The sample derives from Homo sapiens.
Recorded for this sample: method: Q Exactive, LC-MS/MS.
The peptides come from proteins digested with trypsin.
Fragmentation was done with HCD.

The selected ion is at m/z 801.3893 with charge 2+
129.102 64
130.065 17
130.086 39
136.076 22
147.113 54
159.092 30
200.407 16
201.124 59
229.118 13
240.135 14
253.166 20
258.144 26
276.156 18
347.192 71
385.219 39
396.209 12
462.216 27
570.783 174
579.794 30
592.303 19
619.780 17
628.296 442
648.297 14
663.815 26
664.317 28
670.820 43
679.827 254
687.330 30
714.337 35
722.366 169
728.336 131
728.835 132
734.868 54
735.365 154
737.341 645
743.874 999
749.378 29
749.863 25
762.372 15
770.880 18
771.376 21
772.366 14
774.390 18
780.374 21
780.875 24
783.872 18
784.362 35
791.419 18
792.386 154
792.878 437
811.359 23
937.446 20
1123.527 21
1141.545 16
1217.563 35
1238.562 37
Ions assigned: 743.874 y11 2+, 628.296 b9 2+, 792.878 prec-NH3 2+, 570.783 b8 2+, 735.365 y11-NH3 2+, 792.386 prec-H2O 2+, 728.835 b11 2+ isotope, 728.336 b11 2+, 347.192 y3, 129.102 y1-H2O, 201.124 a2, 734.868 y11-H2O 2+, 147.113 y1, 385.219 b3, 130.086 y1-NH3, 1238.562 b9-NH3, 1217.563 y9, 159.092 immonium W, 687.330 y10 2+, 664.317 b10 2+ isotope, 462.216 y4, 663.815 b10 2+, 258.144 y2-H2O, 811.359 y6, 136.076 immonium Y, 1123.527 b8-NH3, 937.446 b7-NH3, 791.419 b6, 774.390 b6-NH3, 276.156 y2, 619.780 b9-NH3 2+, 648.297 y5, 229.118 b2, 396.209 b6 2+
Peptide call: DIRSYRYWDAEK (confidence 0.99)
Formula: C72H104N20O22; Backbone bonds with an ion: 9 of 11; Protein match: Aspartate aminotransferase, cytoplasmic (GOT1, P17174); Organism: Homo sapiens; Measured neutral mass: 1600.764 Da; Order not fixed by the main ion series: S4-R6